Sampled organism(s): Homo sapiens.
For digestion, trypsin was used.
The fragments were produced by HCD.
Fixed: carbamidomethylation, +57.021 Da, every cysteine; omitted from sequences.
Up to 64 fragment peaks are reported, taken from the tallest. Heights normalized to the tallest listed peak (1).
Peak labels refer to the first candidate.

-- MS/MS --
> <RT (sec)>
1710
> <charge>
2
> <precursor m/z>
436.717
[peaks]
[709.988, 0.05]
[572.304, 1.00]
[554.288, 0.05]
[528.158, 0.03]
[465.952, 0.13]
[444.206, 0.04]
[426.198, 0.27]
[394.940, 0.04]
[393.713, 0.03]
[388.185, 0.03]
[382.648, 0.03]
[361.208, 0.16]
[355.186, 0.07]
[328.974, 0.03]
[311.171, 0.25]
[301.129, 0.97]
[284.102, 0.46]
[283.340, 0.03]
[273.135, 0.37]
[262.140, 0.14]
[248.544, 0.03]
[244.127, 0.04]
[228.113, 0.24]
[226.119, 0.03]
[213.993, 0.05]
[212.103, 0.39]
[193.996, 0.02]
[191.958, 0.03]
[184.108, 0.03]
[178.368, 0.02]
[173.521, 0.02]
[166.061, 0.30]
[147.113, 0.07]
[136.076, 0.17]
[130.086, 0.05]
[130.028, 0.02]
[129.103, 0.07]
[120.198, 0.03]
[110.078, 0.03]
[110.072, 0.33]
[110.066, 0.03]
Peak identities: 110.072 = immonium H | 129.103 = y1-H2O+ | 130.086 = y1-NH3+ | 136.076 = immonium Y | 147.113 = y1+ | 273.135 = a2+ | 301.129 = b2+ | 444.206 = y3+ | 554.288 = y4-H2O+ | 572.304 = y4+
Best match: HYKCHK (about even, 60%)
Measured neutral mass: 871.419 Da